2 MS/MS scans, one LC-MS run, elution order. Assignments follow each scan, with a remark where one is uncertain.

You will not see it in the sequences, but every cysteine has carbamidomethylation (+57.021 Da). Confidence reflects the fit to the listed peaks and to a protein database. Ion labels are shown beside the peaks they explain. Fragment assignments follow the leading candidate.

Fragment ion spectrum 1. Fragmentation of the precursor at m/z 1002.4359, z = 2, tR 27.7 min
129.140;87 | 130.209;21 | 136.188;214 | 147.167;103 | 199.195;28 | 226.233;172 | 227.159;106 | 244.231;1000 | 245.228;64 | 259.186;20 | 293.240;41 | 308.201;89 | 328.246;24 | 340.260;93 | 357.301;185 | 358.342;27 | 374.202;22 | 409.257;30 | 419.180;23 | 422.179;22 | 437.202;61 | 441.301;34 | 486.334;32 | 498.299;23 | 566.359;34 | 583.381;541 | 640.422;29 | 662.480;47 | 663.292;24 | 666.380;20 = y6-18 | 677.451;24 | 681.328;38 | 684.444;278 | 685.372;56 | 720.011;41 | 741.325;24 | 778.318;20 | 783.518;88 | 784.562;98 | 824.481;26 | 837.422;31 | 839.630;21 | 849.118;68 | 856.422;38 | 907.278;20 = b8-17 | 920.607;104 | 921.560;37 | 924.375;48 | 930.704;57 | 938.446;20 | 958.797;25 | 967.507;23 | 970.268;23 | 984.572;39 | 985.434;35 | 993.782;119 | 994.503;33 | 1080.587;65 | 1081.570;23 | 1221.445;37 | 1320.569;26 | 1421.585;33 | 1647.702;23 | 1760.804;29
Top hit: SGYEEDNECHVTPELPK (confidence 0.60)
Measured neutral mass: 2002.857 Da

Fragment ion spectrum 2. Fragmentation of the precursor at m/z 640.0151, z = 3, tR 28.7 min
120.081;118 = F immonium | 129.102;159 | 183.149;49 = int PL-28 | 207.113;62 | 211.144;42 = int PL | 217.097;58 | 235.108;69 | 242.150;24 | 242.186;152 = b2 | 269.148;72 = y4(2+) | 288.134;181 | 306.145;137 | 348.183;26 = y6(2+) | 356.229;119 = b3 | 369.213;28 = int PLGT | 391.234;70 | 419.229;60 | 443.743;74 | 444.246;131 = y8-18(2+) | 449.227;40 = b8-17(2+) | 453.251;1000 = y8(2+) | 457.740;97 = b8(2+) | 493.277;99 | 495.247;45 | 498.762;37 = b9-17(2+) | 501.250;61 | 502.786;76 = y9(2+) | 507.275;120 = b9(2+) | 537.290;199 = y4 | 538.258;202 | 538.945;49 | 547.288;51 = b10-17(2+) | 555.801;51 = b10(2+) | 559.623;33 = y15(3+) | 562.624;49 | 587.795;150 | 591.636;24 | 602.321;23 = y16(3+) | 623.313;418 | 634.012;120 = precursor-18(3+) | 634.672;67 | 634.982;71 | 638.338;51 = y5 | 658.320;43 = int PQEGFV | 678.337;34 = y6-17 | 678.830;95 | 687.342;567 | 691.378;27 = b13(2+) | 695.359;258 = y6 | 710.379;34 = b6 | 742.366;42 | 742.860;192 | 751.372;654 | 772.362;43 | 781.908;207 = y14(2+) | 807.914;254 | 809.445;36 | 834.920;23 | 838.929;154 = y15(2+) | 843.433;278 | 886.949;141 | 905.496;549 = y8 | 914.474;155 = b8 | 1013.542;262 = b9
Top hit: LKNPQEGFVPLGTPHQR (confidence 0.99)
Theoretical neutral mass: 1917.0221 Da
Precursor error: +0.7 ppm
Measured neutral mass: 1917.023 Da
Order taken from the database: P4-E6, G7-F8, P14-R17

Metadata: Experimental condition: run type: standard. The fragments were produced by HCD. The peptides are synthetic standards.